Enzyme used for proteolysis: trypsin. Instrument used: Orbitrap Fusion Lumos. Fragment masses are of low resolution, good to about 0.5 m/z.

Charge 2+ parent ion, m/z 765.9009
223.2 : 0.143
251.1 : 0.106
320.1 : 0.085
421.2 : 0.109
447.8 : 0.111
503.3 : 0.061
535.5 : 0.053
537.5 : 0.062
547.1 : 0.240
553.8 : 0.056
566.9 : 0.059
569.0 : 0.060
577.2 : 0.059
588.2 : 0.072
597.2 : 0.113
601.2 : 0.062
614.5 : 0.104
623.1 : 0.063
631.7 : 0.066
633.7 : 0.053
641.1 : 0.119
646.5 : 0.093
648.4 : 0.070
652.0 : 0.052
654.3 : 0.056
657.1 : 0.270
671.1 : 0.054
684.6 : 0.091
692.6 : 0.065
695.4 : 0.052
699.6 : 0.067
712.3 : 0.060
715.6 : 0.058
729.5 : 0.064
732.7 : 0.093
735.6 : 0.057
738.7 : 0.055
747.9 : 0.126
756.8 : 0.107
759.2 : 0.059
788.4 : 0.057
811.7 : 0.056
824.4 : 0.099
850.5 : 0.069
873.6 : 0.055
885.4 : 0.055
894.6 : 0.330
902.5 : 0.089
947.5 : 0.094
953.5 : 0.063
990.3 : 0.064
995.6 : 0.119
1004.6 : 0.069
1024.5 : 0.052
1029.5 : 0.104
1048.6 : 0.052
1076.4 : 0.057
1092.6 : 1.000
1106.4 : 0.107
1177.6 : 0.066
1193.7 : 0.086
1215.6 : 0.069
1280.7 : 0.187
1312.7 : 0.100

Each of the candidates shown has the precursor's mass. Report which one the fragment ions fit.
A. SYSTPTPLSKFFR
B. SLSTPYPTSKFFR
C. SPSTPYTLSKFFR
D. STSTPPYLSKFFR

Choice A (SYSTPTPLSKFFR). Matches among the b and y ions: 11 for A, 2 for B, 3 for C and 2 for D.

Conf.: confident, 99%
Peak identities: 223.2 is a(2), 251.1 is b(2), 320.1 is b(3)-H2O, 421.2 is b(4)-H2O, 447.8 is y(7)²⁺, 547.1 is y(9)²⁺, 641.1 is y(11)²⁺, 756.8 is parent-H2O²⁺, 894.6 is y(7), 995.6 is y(8), 1092.6 is y(9), 1193.7 is y(10), 1280.7 is y(11)